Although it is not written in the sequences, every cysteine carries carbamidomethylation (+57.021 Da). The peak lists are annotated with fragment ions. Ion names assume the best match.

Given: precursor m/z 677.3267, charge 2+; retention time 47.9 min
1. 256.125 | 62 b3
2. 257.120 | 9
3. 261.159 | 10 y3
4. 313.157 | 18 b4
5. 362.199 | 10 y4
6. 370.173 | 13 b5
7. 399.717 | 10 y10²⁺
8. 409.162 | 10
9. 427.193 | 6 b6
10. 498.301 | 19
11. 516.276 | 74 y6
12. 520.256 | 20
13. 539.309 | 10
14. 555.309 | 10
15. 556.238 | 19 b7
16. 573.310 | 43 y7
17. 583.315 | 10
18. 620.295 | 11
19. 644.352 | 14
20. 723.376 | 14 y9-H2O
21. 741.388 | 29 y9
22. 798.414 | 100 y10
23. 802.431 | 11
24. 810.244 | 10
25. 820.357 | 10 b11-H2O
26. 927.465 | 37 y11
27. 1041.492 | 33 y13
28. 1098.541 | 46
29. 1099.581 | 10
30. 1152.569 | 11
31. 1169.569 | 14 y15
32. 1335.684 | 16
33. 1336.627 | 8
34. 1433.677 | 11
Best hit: [+42.0106]-AAAGGGEGPAGPGTGGK, near certain
Intensity explained: 68%; Taxon: Xenopus laevis; Measured neutral mass: 1352.639 Da; Residues the ladder does not order: A1-A2, P9-A10, P12-G13, G15-K17

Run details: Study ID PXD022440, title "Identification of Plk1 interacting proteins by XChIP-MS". The sample analysed here came from Xenopus laevis. Conditions of this sample: material: chromatin immunoprecipitate from sperm nuclei replicated in egg extract; extract: formaldehyde cross-linked chromatin immunoprecipitation, in-gel tryptic digest. The protein sample was treated with trypsin for digestion. The experiment used TripleTOF 4600 as its mass spectrometer.